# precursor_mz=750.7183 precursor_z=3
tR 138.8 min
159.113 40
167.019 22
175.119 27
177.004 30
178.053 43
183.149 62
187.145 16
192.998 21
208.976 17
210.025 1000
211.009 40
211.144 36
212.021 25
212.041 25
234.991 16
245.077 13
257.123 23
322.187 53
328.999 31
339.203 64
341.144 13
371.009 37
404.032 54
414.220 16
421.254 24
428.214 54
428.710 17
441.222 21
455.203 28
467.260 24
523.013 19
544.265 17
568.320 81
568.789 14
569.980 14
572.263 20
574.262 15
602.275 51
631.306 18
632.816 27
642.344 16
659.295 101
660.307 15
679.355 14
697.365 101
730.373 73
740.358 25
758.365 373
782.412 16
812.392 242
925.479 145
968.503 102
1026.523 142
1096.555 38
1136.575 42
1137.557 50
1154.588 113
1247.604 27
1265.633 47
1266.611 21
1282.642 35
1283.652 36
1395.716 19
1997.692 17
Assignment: SVMHFGVPIQQTIDEFVFR
Conf.: 99%
PTMs: none
Explained intensity: 58%
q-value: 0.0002
Observed mass: 2249.133 Da
Residues the ladder does not order: S1-H4
Annotated peaks: 159.11 is a2 | 175.12 is y1 | 183.15 is int(PI-CO) | 211.14 is int(PI) | 245.08 is int(DE) | 257.12 is int(QQ) | 322.19 is y2 | 339.20 is int(PIQ) | 421.25 is y3 | 428.21 is b8 2+ | 441.22 is int(HFGV) | 455.20 is b4 | 467.26 is int(PIQQ) | 568.32 is y4 | 568.79 is y9-H2O 2+ | 602.28 is b5 | 632.82 is y10-H2O 2+ | 659.30 is b6 | 679.36 is y5-H2O | 697.37 is y5 | 730.37 is a7 | 740.36 is b7-H2O | 758.37 is b7 | 812.39 is y6 | 925.48 is y7 | 968.50 is b9 | 1026.52 is y8 | 1096.56 is b10 | 1136.58 is y9-H2O | 1137.56 is y9-NH3 | 1154.59 is y9 | 1282.64 is y10 | 1283.65 is y10 isotope | 1395.72 is y11

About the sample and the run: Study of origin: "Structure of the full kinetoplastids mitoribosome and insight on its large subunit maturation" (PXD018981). Organisms in this study: Leishmania tarentolae and Trypanosoma cruzi cruzi. Proteolysis was carried out with trypsin. Instrument of acquisition: Q Exactive.